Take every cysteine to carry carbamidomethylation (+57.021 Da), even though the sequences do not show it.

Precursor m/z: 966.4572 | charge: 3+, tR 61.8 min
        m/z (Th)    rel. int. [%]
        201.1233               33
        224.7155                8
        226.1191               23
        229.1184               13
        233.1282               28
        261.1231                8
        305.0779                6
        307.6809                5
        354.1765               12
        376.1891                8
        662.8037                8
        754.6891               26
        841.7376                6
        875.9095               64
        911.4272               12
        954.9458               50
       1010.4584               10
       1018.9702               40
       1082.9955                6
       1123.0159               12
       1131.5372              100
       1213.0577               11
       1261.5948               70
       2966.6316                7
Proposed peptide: DLFPYPQQSAPLTDSSSGLSSASDRDR
Est. probability: 0.90
PTMs: none; Error: +0.8 ppm; Explained intensity: 90%; Bonds covered: 10 of 26; Species: Sordaria macrospora; Observed mass: 2896.350 Da
What each peak is:
m/z 201.1233: a2
m/z 226.1191: int(PQ)
m/z 229.1184: b2
m/z 233.1282: int(PY-CO)
m/z 261.1231: int(PY)
m/z 354.1765: int(PQQ)
m/z 376.1891: b3
m/z 662.8037: y13^2
m/z 875.9095: y17^2
m/z 911.4272: y18^2
m/z 954.9458: y19^2
m/z 1010.4584: y20-NH3^2
m/z 1018.9702: y20^2
m/z 1082.9955: y21^2
m/z 1123.0159: y22-NH3^2
m/z 1131.5372: y22^2
m/z 1213.0577: y23^2
m/z 1261.5948: y24^2

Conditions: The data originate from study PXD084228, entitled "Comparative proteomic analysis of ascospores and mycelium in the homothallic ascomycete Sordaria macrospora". Origin (species): Sordaria macrospora. The sample: genotype: wild type; medium: SWG medium. Digest: trypsin. Setup: Q Exactive HF, HCD.